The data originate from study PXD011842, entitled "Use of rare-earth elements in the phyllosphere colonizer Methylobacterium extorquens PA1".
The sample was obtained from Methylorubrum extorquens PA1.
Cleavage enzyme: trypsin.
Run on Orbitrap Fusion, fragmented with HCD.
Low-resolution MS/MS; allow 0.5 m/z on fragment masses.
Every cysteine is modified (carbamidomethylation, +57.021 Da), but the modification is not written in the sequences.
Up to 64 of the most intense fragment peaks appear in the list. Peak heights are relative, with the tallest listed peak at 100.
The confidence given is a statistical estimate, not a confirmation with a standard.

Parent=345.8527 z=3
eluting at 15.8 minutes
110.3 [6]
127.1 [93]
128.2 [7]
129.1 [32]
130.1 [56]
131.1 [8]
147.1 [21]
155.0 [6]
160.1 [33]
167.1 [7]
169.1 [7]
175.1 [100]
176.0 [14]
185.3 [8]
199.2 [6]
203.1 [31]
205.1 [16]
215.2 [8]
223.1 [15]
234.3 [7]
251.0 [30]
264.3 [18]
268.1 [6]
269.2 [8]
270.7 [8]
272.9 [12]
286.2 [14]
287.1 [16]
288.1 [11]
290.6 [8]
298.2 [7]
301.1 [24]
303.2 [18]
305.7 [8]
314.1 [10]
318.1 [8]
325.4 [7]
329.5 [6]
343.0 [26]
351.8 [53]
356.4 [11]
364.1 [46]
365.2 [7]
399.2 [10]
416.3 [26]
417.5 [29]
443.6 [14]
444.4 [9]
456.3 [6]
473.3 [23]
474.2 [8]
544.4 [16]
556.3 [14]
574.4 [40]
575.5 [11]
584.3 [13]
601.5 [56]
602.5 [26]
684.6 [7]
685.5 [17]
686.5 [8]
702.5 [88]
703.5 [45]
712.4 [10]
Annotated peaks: y(1)-18 129.1; y(1)-17 130.1; y(1) 147.1; a(2) 175.1; b(2) 203.1; y(4)^2+ 272.9; y(2)-17 286.2; y(5)^2+ 301.1; y(2) 303.2; y(6)^2+ 351.8; y(3) 416.3; y(7)^2+ 417.5; y(4) 544.4; y(5) 601.5; y(5) M+1 602.5; y(6) 702.5; y(6) M+1 703.5
Interpretation: MAMTGQIRK
Match confidence: almost certain, 99%
Error: -0.2 ppm
Matched intensity: 49%
Source protein: Fructose-1,6-bisphosphate aldolase (fba, A0A1S1NYK5)
Location: 282-290
Protein's organism: Methylorubrum extorquens
Stretches of unproven order: M1-A2